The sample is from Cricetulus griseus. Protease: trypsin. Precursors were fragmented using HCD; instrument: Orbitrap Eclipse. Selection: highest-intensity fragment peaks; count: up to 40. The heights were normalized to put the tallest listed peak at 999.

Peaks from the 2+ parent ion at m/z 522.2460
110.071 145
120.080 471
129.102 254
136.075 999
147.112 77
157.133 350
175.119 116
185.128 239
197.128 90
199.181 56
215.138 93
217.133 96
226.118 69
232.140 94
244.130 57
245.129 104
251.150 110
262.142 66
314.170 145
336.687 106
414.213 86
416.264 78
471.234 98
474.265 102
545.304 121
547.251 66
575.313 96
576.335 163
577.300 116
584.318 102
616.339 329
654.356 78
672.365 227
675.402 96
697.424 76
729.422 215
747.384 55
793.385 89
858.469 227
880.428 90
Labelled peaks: 547.251 (y4), 880.428 (y7), 747.384 (b6), 414.213 (int(YIH)), 471.234 (int(GYIH)), 110.071 (imm(H)), 136.075 (imm(Y))
Peptide call: YGYIHLYD
Match confidence: 0.60
Close rivals: other (0.40)